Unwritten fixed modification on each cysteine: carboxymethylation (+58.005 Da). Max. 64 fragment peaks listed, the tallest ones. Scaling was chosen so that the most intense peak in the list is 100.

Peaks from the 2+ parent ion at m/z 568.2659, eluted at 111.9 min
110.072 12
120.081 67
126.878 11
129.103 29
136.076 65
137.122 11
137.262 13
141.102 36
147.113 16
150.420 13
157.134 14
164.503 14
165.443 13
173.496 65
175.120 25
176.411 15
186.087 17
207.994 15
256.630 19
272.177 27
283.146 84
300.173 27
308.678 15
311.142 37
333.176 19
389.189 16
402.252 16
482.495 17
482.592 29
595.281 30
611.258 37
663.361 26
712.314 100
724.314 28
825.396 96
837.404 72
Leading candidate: FYITGFCAR (0.99)
PTMs: only the fixed ones; Calculated mass: 1134.5168 Da; Precursor error: +0.4 ppm; Explained intensity: 45%; Bond coverage: 4 of 8; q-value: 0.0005; Source protein: Zinc finger CCCH domain-containing protein 4 (ZC3H4, Q9UPT8); Location: 427-435; Organism: Homo sapiens
Ion assignments:
110.072 12 unknown
120.081 67 immonium F
126.878 11 unknown
129.103 29 unknown
136.076 65 immonium Y
137.122 11 unknown
137.262 13 unknown
141.102 36 unknown
147.113 16 unknown
150.420 13 unknown
157.134 14 unknown
164.503 14 unknown
165.443 13 unknown
173.496 65 unknown
175.120 25 y1
176.411 15 unknown
186.087 17 unknown
207.994 15 unknown
256.630 19 unknown
272.177 27 unknown
283.146 84 a2
300.173 27 unknown
308.678 15 unknown
311.142 37 b2
333.176 19 unknown
389.189 16 unknown
402.252 16 unknown
482.495 17 unknown
482.592 29 unknown
595.281 30 unknown
611.258 37 y5
663.361 26 unknown
712.314 100 y6
724.314 28 unknown
825.396 96 y7
837.404 72 unknown

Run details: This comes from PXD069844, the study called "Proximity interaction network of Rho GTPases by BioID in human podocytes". The material is from Homo sapiens. Recorded for this sample: material: immortalized podocytes, streptavidin pulldown; treatment: BioID bait Rac1; genotype: wild type. The digesting enzyme was trypsin. Spectra were acquired on Orbitrap Fusion.